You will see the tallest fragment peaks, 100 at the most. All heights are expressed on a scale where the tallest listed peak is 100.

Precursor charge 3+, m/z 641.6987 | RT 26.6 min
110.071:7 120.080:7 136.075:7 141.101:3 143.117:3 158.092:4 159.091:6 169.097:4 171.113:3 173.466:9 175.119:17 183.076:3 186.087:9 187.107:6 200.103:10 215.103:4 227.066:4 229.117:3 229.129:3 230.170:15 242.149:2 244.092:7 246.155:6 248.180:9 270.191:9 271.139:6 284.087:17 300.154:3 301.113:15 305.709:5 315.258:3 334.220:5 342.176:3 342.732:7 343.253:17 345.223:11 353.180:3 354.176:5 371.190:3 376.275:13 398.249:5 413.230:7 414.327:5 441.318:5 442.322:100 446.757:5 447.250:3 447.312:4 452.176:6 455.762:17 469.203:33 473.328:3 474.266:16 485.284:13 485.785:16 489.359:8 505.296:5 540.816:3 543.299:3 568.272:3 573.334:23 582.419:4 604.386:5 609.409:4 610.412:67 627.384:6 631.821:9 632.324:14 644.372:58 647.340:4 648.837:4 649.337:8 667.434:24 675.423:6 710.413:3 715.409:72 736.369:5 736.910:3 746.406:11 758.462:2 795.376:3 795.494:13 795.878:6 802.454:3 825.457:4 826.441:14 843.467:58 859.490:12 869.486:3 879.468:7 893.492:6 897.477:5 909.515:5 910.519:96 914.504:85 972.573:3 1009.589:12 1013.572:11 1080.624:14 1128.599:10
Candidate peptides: {"[TMT6plex]-LVPAGQDVAQAAVEVAR": "very high"}
Calculated mass: 1922.0788 Da
Precursor mass error: -2.4 ppm
Matched intensity: 73%
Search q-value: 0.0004
Source protein: Enoyl-CoA hydratase-like protein (CTHT_0039750, G0S4D1)
Precursor neutral mass: 1922.074 Da
Order not shown by the fragments: P3-A4
What each peak is:
y1: 175.119
y2: 246.155
y3: 345.223
y4: 474.266
y5: 573.334
y6: 644.372
y7: 715.409
y8: 843.467
y9: 914.504
y10: 1013.572
y11: 1128.599
b1: 343.253
b2: 442.322
b4: 610.412
b5: 667.434
b6: 795.494
b7: 910.519
b8: 1009.589
b9: 1080.624
y1-17: 158.092
y2-17: 229.129
y8-18: 825.457
y8-17: 826.441
y8-18(2+): 413.230
y9-17: 897.477
b7-17: 893.492
a1: 315.258
a2: 414.327
a4: 582.419
int. PA-28: 141.101
int. VA-28: 143.117
int. PA: 169.097
int. VA: 171.113
int. GQ: 186.087
int. DV-28: 187.107
int. AQ: 200.103
int. DV: 215.103
int. VE: 229.117
int. AAV: 242.149
int. QD: 244.092
int. AQA: 271.139
int. AVE: 300.154
int. GQD: 301.113
int. AQAA: 342.176
int. PAGQ: 354.176
int. AAVE: 371.190
int. PAGQD: 469.203
int. PAGQDV: 568.272
intact tag: 230.170

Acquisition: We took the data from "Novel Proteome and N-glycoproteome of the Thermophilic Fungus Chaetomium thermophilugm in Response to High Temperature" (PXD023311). Species: Thermochaetoides thermophila. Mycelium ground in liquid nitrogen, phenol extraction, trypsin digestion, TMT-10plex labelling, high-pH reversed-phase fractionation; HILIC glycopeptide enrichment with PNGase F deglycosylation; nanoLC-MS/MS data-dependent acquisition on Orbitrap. The sample: strain: CGMCC 3.17990; material: mycelium; medium: CCM medium; time: 3 days growth; temperature: 30, 50 and 55 °C mixed in one TMT set; fraction: 2. The enzyme used for digestion was trypsin. These are HCD spectra acquired on Q Exactive Plus.